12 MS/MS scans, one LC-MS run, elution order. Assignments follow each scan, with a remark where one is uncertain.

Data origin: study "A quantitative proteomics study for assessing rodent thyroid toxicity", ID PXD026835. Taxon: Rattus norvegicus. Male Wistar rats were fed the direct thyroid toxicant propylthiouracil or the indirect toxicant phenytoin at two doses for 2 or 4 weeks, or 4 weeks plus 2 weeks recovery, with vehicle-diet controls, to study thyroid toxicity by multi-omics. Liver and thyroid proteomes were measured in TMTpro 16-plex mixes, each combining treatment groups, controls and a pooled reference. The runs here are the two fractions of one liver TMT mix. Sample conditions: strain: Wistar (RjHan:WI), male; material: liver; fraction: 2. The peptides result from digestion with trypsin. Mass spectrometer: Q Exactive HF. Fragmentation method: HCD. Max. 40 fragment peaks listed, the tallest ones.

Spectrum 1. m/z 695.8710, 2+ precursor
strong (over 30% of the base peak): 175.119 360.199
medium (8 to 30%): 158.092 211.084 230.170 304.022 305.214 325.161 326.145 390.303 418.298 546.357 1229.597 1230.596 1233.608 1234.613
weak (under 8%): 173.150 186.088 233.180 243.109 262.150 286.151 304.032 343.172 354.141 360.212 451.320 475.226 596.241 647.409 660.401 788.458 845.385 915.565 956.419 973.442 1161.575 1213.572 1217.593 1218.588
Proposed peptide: [+304.2071]-LQNQQN[+0.9840]GQR
Confidence: 99%
Competing matches: none
Theoretical neutral mass: 1389.7285 Da; Backbone bonds with an ion: 7 of 8
Fragment annotation: 360.199 -> y3, 175.119 -> y1, 418.298 -> b1, 390.303 -> a1, 305.214 -> tag ion, 546.357 -> b2, 158.092 -> y1-NH3, 286.151 -> y2-NH3, 660.401 -> b3, 343.172 -> y3-NH3, 243.109 -> internal-QN, 788.458 -> b4, 973.442 -> y8, 845.385 -> y7, 475.226 -> y4, 956.419 -> y8-NH3, 186.088 -> internal-GQ

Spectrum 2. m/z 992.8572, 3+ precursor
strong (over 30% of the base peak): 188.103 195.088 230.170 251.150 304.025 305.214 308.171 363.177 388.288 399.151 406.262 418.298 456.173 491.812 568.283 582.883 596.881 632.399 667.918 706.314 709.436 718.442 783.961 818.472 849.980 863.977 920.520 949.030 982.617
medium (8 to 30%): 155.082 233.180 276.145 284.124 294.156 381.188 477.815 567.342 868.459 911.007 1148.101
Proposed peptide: [+304.2071]-TSGK[+304.2071]PIAATMC[+57.0215]IGPEGDLH[+15.9949]GVSPG
Confidence: 40%
Competing matches: [+304.2071]-TSGK[+304.2071]PIAATMC[+57.0215]IGPEGDLHGVSP[+15.9949]G [20%]; something else [40%]
The peaks do not settle the modification site.
Fragment annotation for the first candidate: 491.812 -> b4²⁺, 718.442 -> b9²⁺, 596.881 -> b6²⁺, 863.977 -> b11²⁺, 632.399 -> b7²⁺, 667.918 -> b8²⁺, 305.214 -> tag ion, 399.151 -> internal-PEGD, 982.617 -> b4, 406.262 -> b1, 783.961 -> b10²⁺, 949.030 -> b13²⁺, 709.436 -> b9-H2O²⁺, 920.520 -> b12²⁺, 284.124 -> internal-GPE, 1148.101 -> b17²⁺, 155.082 -> y2-H2O

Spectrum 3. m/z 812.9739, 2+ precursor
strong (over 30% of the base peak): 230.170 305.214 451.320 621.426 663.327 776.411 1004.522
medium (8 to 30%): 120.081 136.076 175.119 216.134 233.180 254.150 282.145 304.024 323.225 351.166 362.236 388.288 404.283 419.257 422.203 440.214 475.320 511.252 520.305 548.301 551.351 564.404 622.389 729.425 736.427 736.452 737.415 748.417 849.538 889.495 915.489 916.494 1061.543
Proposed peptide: [+304.2071]-NEDLIN[+0.9840]GIK[+304.2071]
Confidence: 99%
Competing matches: none
Theoretical neutral mass: 1623.9329 Da; Backbone bonds with an ion: 8 of 8
Fragment annotation: 663.327 -> b3, 451.320 -> y1, 621.426 -> y3, 305.214 -> tag ion, 776.411 -> b4, 1004.522 -> b6, 419.257 -> b1, 889.495 -> b5, 1061.543 -> b7, 736.452 -> y4, 548.301 -> b2, 564.404 -> y2, 520.305 -> a2, 748.417 -> a4, 849.538 -> y5

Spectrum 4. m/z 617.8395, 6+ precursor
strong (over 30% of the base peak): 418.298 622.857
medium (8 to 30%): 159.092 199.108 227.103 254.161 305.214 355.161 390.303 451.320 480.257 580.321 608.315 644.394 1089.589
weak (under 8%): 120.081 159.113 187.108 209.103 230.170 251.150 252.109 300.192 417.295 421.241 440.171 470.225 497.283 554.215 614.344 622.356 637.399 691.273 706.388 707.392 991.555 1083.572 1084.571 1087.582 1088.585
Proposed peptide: [+304.2071]-IPEQSVLLLHAC[+57.0215]AHNPTGVDPRPEQWK[+304.2071] isolated at M+1
Confidence: 60%
Competing matches: something else [40%]
Fragment annotation: 418.298 -> b1, 622.857 -> y7²⁺, 451.320 -> y1, 390.303 -> a1, 305.214 -> tag ion, 159.092 -> immonium W, 644.394 -> b3, 227.103 -> internal-PE, 254.161 -> internal-PR, 199.108 -> internal-PT, 480.257 -> internal-PRPE, 608.315 -> internal-PRPEQ, 355.161 -> internal-PEQ, 159.113 -> internal-SV-CO, 637.399 -> y2, 470.225 -> internal-PTGVD, 300.192 -> internal-SVL, 187.108 -> internal-SV, 614.344 -> y7-NH3²⁺, 440.171 -> internal-HAC[+57.0215]A, 252.109 -> internal-HN, 991.555 -> y5, 251.150 -> internal-LH, 209.103 -> internal-HA

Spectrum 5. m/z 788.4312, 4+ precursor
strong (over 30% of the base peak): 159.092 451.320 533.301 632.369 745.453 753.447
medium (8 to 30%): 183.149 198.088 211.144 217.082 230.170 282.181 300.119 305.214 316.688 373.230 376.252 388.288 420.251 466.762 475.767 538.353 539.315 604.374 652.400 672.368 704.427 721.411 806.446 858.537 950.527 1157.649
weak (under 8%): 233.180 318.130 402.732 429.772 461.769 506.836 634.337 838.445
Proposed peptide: [+304.2071]-GGNVLITDTWISM[+15.9949]GQEDEK[+304.2071]K[+304.2071] isolated at M+1
Confidence: 90%
Competing matches: none
Theoretical neutral mass: 3148.6896 Da; Backbone bonds with an ion: 8 of 19
Fragment annotation: 632.369 -> b4, 745.453 -> b5, 533.301 -> b3, 159.092 -> immonium W, 451.320 -> y1, 858.537 -> b6, 604.374 -> a4, 806.446 -> y9-CH4SO²⁺, 305.214 -> tag ion, 217.082 -> internal-TD, 721.411 -> y7²⁺, 300.119 -> internal-TDT-H2O, 1157.649 -> b9-H2O, 838.445 -> y9²⁺, 318.130 -> internal-TDT, 506.836 -> y3²⁺

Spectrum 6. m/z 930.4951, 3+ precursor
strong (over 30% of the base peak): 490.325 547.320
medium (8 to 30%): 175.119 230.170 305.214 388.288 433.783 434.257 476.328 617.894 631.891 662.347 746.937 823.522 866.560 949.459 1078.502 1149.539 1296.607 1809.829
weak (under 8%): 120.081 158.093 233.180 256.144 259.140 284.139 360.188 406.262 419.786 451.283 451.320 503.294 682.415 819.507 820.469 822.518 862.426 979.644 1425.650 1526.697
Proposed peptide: [+304.2071]-EK[+304.2071]LPWTEFAESAEDGLTTR isolated at M+1
Confidence: 99%
Competing matches: none
Theoretical neutral mass: 2787.4576 Da; Backbone bonds with an ion: 13 of 18
Fragment annotation: 547.320 -> y5, 490.325 -> b3²⁺, 433.783 -> b2²⁺, 434.257 -> b1, 175.119 -> y1, 305.214 -> tag ion, 949.459 -> y9, 746.937 -> b7²⁺, 662.347 -> y6, 1149.539 -> y11, 1809.829 -> y16, 866.560 -> b2, 1296.607 -> y12, 631.891 -> b5²⁺, 1078.502 -> y10, 120.081 -> immonium F, 979.644 -> b3, 284.139 -> internal-PW, 1526.697 -> y14, 862.426 -> y8, 406.262 -> a1, 682.415 -> b6²⁺, 259.140 -> y2-NH3, 360.188 -> y3-NH3, 256.144 -> internal-PW-CO, 820.469 -> b8²⁺, 1425.650 -> y13, 158.093 -> y1-NH3

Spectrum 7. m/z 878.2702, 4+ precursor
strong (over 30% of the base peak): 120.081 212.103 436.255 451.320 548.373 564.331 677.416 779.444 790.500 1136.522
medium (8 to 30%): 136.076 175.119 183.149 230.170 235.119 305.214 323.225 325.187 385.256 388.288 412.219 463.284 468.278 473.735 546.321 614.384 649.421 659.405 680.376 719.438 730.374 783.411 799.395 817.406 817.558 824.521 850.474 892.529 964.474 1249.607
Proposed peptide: [+304.2071]-GTTLIPNLSSVLK[+304.2071]DETVWEK[+304.2071]PLR isolated at M+1
Confidence: 90%
Competing matches: none
Theoretical neutral mass: 3508.0486 Da; Backbone bonds with an ion: 7 of 22
Fragment annotation: 677.416 -> b4, 790.500 -> b5, 564.331 -> b3, 305.214 -> tag ion, 649.421 -> a4, 546.321 -> b3-H2O, 175.119 -> y1, 659.405 -> b4-H2O, 385.256 -> y3, 325.187 -> internal-IPN, 817.558 -> y4, 463.284 -> b2, 412.219 -> internal-PNLS

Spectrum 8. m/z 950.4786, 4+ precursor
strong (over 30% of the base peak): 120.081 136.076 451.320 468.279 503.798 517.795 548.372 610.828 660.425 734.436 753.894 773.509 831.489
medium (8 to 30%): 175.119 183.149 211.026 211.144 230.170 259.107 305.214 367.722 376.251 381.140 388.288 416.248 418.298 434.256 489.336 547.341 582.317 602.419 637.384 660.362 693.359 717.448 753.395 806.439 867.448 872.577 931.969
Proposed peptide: no peptide assigned

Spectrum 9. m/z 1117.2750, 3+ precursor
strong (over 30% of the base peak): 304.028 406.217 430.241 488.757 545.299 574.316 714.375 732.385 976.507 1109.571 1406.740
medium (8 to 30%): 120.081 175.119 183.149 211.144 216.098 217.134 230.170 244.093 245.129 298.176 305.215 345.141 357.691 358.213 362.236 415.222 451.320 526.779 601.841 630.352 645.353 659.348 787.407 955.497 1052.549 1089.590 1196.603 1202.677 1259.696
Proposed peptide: [+304.2071]-GPDASPFLLGLLTNELPLSGPPAGATQPSAR isolated at M+1
Confidence: 90%
Competing matches: [+304.2071]-GPDASPFLLGLLTN[+0.9840]ELPLSGPPAGATQPSAR [5%]
The 1 Da shift has two readings: isotope or deamidation.
Theoretical neutral mass: 3347.8050 Da; Backbone bonds with an ion: 17 of 30
Fragment annotation for the first candidate: 732.385 -> b5, 430.241 -> y4, 1406.740 -> y15, 976.507 -> b7, 714.375 -> b5-H2O, 574.316 -> b3, 1109.571 -> y12, 645.353 -> b4, 1052.549 -> y11, 183.149 -> internal-LP-CO, 1196.603 -> y13, 1089.590 -> b8, 175.119 -> y1, 955.497 -> y10, 211.144 -> internal-LP, 358.213 -> internal-PFL, 245.129 -> internal-PF, 362.236 -> b1, 120.081 -> immonium F, 345.141 -> internal-TNE, 217.134 -> internal-PF-CO, 526.779 -> y11²⁺, 659.348 -> y6, 1202.677 -> b9, 787.407 -> y8, 216.098 -> internal-TN, 244.093 -> internal-NE, 305.215 -> tag ion, 298.176 -> internal-PLS, 1259.696 -> b10

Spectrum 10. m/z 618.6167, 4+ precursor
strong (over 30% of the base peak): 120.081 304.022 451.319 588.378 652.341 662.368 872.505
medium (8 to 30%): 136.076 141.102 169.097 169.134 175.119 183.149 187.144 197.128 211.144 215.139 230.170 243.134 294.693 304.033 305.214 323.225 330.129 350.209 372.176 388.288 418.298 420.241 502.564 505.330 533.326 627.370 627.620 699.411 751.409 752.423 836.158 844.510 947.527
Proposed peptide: [+304.2071]-DLEPLILTIEEAIQHK[+304.2071] isolated at M+1
Confidence: 90%
Competing matches: none
Theoretical neutral mass: 2469.4340 Da; Backbone bonds with an ion: 6 of 15
Fragment annotation: 662.368 -> b3, 451.319 -> y1, 588.378 -> y2, 872.505 -> b5, 420.241 -> b1, 533.326 -> b2, 305.214 -> tag ion, 699.411 -> y3-NH3, 844.510 -> a5, 330.129 -> internal-EEA, 505.330 -> a2, 372.176 -> internal-IEE, 350.209 -> y3-NH3²⁺, 294.693 -> y2²⁺

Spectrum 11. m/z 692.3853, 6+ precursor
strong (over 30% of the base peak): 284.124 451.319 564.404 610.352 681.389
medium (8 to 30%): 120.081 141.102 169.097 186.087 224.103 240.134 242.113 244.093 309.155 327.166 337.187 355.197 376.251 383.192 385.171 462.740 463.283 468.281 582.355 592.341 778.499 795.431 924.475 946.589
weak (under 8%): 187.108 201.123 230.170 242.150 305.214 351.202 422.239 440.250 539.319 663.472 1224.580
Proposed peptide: [+304.2071]-ASFANEDGQVSPGSLLLAGAIAGMPAASLVTPADVIK[+304.2071] isolated at M+2
Confidence: 90%
Competing matches: none
Theoretical neutral mass: 4146.2532 Da; Backbone bonds with an ion: 12 of 36
Fragment annotation: 451.319 -> y1, 564.404 -> y2, 284.124 -> internal-PAD, 681.389 -> b4, 610.352 -> b3, 463.283 -> b2, 795.431 -> b5, 169.097 -> internal-PA, 240.134 -> internal-PAA, 376.251 -> b1, 120.081 -> immonium F, 355.197 -> internal-PGSL, 141.102 -> internal-PA-CO, 924.475 -> b6, 186.087 -> internal-AN, 946.589 -> y6, 224.103 -> internal-SPG-H2O, 468.281 -> internal-PGSLL, 383.192 -> internal-PADV, 385.171 -> internal-TPAD, 244.093 -> internal-NE, 242.113 -> internal-SPG, 592.341 -> b3-H2O, 582.355 -> a3, 327.166 -> internal-PAAS, 778.499 -> y4, 663.472 -> y3, 440.250 -> internal-PAASL, 305.214 -> tag ion, 187.108 -> internal-VS, 201.123 -> internal-SL, 242.150 -> internal-LAG, 1224.580 -> b9, 539.319 -> internal-PAASLV

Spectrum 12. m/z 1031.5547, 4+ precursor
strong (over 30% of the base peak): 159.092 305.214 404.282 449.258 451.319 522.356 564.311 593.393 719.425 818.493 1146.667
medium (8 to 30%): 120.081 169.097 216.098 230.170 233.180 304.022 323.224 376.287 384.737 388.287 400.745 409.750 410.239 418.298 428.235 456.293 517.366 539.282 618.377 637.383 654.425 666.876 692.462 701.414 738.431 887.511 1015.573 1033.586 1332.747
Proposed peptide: [+304.2071]-LAETVSQLWPALQELAQC[+57.0215]GNLSC[+57.0215]LSDLQVAAK[+304.2071] isolated at M+1
Confidence: 85%
Competing matches: something else [15%]
Theoretical neutral mass: 4121.1786 Da; Backbone bonds with an ion: 11 of 31
Fragment annotation: 451.319 -> y1, 593.393 -> y3, 522.356 -> y2, 1146.667 -> b8, 719.425 -> b4, 159.092 -> immonium W, 818.493 -> b5, 305.214 -> tag ion, 618.377 -> b3, 692.462 -> y4, 169.097 -> internal-PA, 418.298 -> b1, 1033.586 -> b7, 1332.747 -> b9, 701.414 -> b4-H2O, 539.282 -> internal-PALQE, 410.239 -> internal-PALQ, 887.511 -> b6-H2O, 1015.573 -> b7-H2O, 216.098 -> internal-SQ